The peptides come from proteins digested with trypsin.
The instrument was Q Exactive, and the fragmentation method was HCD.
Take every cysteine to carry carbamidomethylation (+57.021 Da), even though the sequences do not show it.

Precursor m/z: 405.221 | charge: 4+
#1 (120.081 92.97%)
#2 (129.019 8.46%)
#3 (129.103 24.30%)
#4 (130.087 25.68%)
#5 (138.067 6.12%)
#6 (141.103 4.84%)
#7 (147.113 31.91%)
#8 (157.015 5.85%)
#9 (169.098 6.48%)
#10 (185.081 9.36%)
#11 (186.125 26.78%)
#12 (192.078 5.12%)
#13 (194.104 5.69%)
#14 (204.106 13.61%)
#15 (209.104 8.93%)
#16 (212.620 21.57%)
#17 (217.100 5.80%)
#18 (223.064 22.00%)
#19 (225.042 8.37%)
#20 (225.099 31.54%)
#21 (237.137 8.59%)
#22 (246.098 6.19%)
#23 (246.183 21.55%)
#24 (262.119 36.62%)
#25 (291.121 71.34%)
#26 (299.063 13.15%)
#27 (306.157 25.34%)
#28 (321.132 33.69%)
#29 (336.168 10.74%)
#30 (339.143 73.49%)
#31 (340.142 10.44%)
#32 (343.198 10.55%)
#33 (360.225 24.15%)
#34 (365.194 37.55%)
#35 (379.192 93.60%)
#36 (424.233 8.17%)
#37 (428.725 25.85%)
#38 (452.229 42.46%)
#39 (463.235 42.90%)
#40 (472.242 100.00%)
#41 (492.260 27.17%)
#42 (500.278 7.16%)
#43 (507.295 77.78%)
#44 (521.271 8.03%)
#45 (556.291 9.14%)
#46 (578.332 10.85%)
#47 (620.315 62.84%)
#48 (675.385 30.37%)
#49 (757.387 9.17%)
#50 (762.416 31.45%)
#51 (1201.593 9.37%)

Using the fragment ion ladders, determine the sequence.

The neutral mass is 1616.855 Da for the 4+ precursor at m/z 405.221.

y series read C-terminus first; origin at water plus a proton (19.018):
y1 147.113: +128.095 = K
y2 246.183: +99.070 = V
y3 360.225: +114.042 = N
y4 507.295: +147.070 = F
y5 578.332: +71.037 = A
y6 675.385: +97.053 = P
y7 762.416: +87.031 = S
What is left from the last y ion to MH+: 855.45 = residues left unassigned

Series: b; read from: N-terminus; start: a proton (1.007):
b2 225.099: +224.092 = a gap that fits H + S (order open)
b3 339.143: +114.044 = N
b4 452.229: +113.086 = L/I
b6 620.315: +168.086 = a gap that fits A + P (order open)

b 620.315 plus y 762.416 differs from the neutral mass plus two protons by 236.14 = a gap that fits H + V (order open)

So far the sequence reads <gap 224.092>NL<gap 168.086><gap 236.14>SPAFNVK, with masses in place of the unread parts. I and L are not distinguished.

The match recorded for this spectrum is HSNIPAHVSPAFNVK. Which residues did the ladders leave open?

224.092 = HS (calculated 224.091)
168.086 = PA (calculated 168.090)
236.14 = HV (calculated 236.127)
Whole peptide: calculated 1616.842 Da, measured 1616.855.

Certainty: 0.99
What each peak is:
| m/z | ion |
|---|---|
| 120.081 | F immonium |
| 129.103 | y1-H2O |
| 130.087 | y1-NH3 |
| 141.103 | int(PA-CO) |
| 147.113 | y1 |
| 169.098 | int(PA) |
| 209.104 | int(AH) |
| 225.099 | b2 |
| 237.137 | int(HV) |
| 246.183 | y2 |
| 262.119 | int(FN) |
| 306.157 | int(PAH) |
| 321.132 | b3-H2O |
| 339.143 | b3 |
| 343.198 | y3-NH3 |
| 360.225 | y3 |
| 379.192 | b7²⁺ |
| 424.233 | a4 |
| 428.725 | b8²⁺ |
| 452.229 | b4 |
| 463.235 | b9-H2O²⁺ |
| 472.242 | b9²⁺ |
| 492.260 | int(PAHVS) |
| 507.295 | y4 |
| 556.291 | b11²⁺ |
| 578.332 | y5 |
| 620.315 | b6 |
| 675.385 | y6 |
| 762.416 | y7 |